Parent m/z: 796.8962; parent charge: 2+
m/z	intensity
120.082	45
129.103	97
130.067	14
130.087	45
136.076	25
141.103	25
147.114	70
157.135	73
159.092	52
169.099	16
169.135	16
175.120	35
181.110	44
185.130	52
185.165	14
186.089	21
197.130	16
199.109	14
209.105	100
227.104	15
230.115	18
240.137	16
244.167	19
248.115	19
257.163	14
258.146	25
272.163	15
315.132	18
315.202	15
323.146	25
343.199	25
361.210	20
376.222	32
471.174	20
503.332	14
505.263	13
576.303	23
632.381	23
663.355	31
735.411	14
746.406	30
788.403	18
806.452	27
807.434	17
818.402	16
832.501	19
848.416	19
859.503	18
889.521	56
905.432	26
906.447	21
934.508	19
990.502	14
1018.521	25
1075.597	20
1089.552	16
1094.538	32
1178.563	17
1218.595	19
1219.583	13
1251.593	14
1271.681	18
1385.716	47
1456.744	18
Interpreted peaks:
- y1 +K, 147.114
- y3 +S[Formyl]V, 361.210
- y6 +NFI, 735.411
- y7 +A, 806.452
- y8 +Q, 934.508
- y9 +C[Carbamidomethyl], 1094.538
- b2 +AI, 185.130
- y1-18, 129.103
- y1-17, 130.087
- y3-18, 343.199
- a2, 157.135
- int. ANE, 315.132
- Imm-F, 120.082
Possible peptides:
* AIANEC[Carbamidomethyl]QANFIS[Formyl]VK: good
Mods: carbamidomethylation on C6 and formylation on S12
Chemical formula: C68H109N19O23S
Mass error: +7.2 ppm
Measured neutral mass: 1591.778 Da
Residues whose order the peaks leave open: A1-I2, A3-E5, N9-I11, S12-V13

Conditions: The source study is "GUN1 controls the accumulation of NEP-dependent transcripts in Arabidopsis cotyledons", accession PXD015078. organism=Arabidopsis thaliana. The sample: strain: Col-0; genotype: wild type; material: seedlings (cotyledons); treatment: lincomycin; time: 6 days after sowing; extract: soluble protein fraction. The protease here was trypsin. The mass spectrometer used for acquisition was Q Exactive.